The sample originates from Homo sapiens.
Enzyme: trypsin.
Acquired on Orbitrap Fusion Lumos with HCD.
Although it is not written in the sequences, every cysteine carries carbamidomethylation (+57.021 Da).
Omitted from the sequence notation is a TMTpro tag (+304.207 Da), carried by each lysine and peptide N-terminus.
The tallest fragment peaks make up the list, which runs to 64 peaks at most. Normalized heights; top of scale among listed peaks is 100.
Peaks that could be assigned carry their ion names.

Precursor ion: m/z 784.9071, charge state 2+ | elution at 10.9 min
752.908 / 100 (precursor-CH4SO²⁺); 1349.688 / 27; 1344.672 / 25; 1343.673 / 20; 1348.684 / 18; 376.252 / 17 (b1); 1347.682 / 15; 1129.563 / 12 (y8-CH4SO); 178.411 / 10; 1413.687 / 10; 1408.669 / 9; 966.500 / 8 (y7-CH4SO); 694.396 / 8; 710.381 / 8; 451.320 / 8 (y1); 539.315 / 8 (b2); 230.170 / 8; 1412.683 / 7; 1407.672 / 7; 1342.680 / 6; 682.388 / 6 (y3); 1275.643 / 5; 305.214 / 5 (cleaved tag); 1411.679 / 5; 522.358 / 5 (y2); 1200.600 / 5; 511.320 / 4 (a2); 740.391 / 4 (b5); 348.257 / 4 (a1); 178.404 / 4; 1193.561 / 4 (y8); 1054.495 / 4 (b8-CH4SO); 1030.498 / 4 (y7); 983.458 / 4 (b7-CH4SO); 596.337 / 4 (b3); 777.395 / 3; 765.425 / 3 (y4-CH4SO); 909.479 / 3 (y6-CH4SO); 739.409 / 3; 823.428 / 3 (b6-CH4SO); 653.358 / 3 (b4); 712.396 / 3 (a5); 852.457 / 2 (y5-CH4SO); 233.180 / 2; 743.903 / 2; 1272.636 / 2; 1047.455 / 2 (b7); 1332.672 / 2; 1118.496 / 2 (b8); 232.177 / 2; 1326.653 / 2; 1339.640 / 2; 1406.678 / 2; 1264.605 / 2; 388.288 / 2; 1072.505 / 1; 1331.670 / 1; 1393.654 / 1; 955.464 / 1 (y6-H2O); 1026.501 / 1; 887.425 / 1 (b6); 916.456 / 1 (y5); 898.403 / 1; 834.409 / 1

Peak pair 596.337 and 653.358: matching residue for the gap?
A residue mass of 57.021, that of glycine (G), matches the observed gap of 57.021.

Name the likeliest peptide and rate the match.
AYGGSM[Oxidation]CAK
How sure: near certain
Close rivals: none in contention

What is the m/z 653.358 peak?
It is b4 at m/z 653.358: the first 4 residues (AYGG), charge 1+.

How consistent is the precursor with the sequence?
The m/z calculates to 784.9065, so the error is +0.8 ppm.